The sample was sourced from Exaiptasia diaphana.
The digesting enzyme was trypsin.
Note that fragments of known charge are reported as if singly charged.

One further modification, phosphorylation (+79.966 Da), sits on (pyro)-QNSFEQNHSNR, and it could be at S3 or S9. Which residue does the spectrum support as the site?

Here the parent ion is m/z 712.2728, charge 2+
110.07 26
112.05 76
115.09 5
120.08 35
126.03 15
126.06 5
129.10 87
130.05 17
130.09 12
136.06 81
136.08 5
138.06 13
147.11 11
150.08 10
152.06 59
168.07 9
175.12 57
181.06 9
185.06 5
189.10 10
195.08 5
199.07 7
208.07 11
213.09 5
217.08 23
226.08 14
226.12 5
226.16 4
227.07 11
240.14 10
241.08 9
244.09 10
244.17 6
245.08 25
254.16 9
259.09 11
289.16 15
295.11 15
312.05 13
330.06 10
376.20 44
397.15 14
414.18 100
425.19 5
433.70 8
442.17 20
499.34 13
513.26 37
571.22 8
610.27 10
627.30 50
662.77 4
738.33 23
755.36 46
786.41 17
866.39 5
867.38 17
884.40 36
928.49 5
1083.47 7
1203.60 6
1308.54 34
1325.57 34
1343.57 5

The modification is located at S3, i.e. (pyro)-QNS(ph)FEQNHSNR. Placement on S3 fits y3 at 376.20, y5 at 627.30 and y6 at 755.36; placement on S9 does not.

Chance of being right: 99%
Labelled peaks:
* 110.07 = imm H
* 120.08 = imm F
* 175.12 = y1
* 208.07 = b2-H2O
* 226.08 = b2
* 289.16 = y2
* 295.11 = b3-H3PO4
* 376.20 = y3
* 433.70 = y7-H2O^2
* 442.17 = b4-H3PO4
* 513.26 = y4
* 571.22 = b5-H3PO4
* 610.27 = y5-NH3
* 627.30 = y5
* 738.33 = y6-NH3
* 755.36 = y6
* 866.39 = y7-H2O
* 867.38 = y7-NH3
* 884.40 = y7